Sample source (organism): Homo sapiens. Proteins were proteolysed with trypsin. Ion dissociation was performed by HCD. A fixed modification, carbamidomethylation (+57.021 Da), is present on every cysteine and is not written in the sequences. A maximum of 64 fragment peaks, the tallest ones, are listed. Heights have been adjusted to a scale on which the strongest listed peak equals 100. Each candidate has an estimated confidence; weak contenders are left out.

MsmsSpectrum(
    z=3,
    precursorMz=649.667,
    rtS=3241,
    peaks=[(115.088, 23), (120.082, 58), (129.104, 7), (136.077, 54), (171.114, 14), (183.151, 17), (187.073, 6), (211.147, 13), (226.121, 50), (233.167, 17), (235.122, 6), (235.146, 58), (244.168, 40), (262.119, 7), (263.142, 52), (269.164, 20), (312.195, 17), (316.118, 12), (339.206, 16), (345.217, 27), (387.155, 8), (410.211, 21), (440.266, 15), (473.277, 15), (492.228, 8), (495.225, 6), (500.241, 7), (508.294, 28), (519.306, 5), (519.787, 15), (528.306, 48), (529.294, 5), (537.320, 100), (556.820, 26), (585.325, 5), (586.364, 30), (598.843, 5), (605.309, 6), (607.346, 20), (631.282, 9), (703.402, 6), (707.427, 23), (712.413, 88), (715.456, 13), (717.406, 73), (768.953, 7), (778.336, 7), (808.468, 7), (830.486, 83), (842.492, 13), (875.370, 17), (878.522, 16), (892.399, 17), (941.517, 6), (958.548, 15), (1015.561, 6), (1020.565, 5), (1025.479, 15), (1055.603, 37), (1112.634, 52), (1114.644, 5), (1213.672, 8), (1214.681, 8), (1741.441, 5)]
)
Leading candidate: IGEEAMFNPQLMIQTPK
Est. probability: 99%
Could also be: none
Modifications: none
Explained intensity: 39%
Protein: Protein patched homolog 1 (PTCH1, Q13635)
Species: Homo sapiens
Neutral mass: 1945.979 Da
Order taken from the database: I1-G2, E3-A5, P16-K17
What each peak is:
y2: 244.168
y3: 345.217
y4: 473.277
y5: 586.364
y6: 717.406
y7: 830.486
y8: 958.548
y9: 1055.603
y9++: 528.306
y10++: 585.325
b2: 171.114
b5: 500.241
b6: 631.282
b8: 892.399
y1-H2O: 129.104
y8-NH3: 941.517
y9-H2O++: 519.306
y9-NH3++: 519.787
b8-NH3: 875.370
internal-GEE: 316.118
internal-PQL: 339.206
internal-GEEA: 387.155
F immonium: 120.082